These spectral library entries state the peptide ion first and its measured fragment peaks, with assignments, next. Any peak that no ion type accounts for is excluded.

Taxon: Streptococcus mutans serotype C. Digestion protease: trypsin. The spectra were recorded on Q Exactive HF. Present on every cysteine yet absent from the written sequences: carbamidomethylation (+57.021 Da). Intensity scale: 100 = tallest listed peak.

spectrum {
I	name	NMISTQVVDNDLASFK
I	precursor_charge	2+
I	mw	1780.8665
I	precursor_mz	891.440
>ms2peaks
- 129.10 / 11 [y1-H2O]
- 130.09 / 4 [y1-NH3]
- 147.11 / 6 [y1]
- 201.12 / 5 [int. IS]
- 218.10 / 87 [a2]
- 230.11 / 5 [int. TQ]
- 245.13 / 4 [int. MI]
- 246.09 / 100 [b2]
- 294.18 / 5 [y2]
- 299.13 / 4 [int. STQ-H2O]
- 317.15 / 5 [int. STQ]
- 329.18 / 4 [int. TQV]
- 341.17 / 4 [b3-H2O]
- 342.15 / 6 [b3-NH3]
- 359.17 / 69 [b3]
- 381.21 / 26 [y3]
- 416.21 / 5 [int. STQV]
- 428.20 / 5 [b4-H2O]
- 452.25 / 20 [y4]
- 565.33 / 21 [y5]
- 680.36 / 7 [y6]
- 794.41 / 24 [y7]
- 909.43 / 35 [y8]
- 1008.50 / 53 [y9]
- 1107.56 / 45 [y10]
- 1218.60 / 15 [y11-NH3]
- 1235.62 / 13 [y11]
- 1336.67 / 20 [y12]
- 1406.69 / 5 [y13-NH3]
- 1423.71 / 61 [y13]
- 1536.79 / 7 [y14]
}
Certainty: 0.99